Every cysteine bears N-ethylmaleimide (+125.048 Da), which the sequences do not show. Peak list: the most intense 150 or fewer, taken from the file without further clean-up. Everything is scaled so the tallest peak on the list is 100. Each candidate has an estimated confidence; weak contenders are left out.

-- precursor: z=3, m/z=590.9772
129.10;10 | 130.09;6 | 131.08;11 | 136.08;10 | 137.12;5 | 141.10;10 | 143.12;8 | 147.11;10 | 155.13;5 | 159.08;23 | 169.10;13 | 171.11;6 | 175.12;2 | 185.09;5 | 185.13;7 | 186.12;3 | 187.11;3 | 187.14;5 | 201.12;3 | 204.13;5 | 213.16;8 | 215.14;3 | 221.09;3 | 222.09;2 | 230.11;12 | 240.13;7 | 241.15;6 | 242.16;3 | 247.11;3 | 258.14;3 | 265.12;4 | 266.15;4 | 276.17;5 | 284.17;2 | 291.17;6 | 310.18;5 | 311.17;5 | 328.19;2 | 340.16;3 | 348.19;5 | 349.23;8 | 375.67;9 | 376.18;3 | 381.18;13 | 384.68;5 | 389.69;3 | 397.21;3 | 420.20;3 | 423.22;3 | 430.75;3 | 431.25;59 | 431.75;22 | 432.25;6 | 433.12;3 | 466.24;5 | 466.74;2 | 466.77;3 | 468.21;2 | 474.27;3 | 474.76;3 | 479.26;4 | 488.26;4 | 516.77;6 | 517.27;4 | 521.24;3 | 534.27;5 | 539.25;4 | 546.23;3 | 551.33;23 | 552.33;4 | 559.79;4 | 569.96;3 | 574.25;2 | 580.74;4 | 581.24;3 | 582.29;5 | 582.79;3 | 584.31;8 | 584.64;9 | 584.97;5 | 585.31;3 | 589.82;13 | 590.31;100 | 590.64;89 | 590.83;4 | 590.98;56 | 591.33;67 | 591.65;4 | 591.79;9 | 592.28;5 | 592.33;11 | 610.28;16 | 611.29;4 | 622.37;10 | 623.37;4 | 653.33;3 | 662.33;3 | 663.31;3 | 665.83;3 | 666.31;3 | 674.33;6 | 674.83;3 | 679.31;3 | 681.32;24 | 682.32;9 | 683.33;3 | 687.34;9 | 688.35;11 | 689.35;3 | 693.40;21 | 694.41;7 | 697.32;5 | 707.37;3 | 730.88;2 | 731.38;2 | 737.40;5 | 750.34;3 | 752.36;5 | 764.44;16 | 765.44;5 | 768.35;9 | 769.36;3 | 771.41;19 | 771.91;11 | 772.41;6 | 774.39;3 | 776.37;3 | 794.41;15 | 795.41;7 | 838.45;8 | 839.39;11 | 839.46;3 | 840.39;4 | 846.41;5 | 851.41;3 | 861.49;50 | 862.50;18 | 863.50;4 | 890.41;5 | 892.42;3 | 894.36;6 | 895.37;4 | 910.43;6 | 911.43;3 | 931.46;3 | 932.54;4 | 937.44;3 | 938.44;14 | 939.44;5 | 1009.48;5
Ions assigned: 155.13 y1, 284.17 y2, 551.33 y5, 276.17 y5++, 622.37 y6, 693.40 y7, 764.44 y8, 861.49 y9, 431.25 y9++, 932.54 y10, 466.77 y10++, 771.41 y17++, 159.08 b2, 230.11 b3, 610.28 b7, 697.32 b8, 768.35 b9, 839.39 b10, 910.43 b11, 137.12 y1-H2O, 679.31 b8-H2O, 750.34 b9-H2O, 892.42 b11-H2O, 131.08 a2, 582.29 a7, 590.98 prec+++, 141.10 int AP-CO, 143.12 int AV-CO, 169.10 int AP, 171.11 int AV, 240.13 int AAP, 266.15 int APP, 311.17 int AAAP, 381.18 int PPAD, 397.21 int PAVE, 468.21 int PPADS, 479.26 int PAAAPA, 539.25 int PPADSA, 431.75 y9++ iso1, 432.25 y9++ iso2, 552.33 y5 iso1, 611.29 b7 iso1, 623.37 y6 iso1, 694.41 y7 iso1, 765.44 y8 iso1, 769.36 b9 iso1, 771.91 y17++ iso1, 772.41 y17++ iso2, 840.39 b10 iso1, 862.50 y9 iso1, 863.50 y9 iso2, 911.43 b11 iso1
Top hit: SAAPPADSAAAPAAAPAVEK[Label:13C(6)15N(2)] (99%)
Error: +3.3 ppm
Intensity explained: 43%
Cleavages seen: 13 of 19
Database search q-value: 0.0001
Source protein: Failed axon connections (fax, Q95RI5)
Protein's organism: Drosophila melanogaster
Order not fixed by the main ion series: S1-A2, P4-D7, P16-V18

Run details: The sample under study is from Drosophila melanogaster. Conditions of this sample: strain: S2R+; material: cells; silac mix: Hakai knockdown (heavy) vs lacZ control knockdown (light), forward. Proteins were cut into peptides with trypsin. How were the spectra acquired? On Q Exactive Plus, using HCD.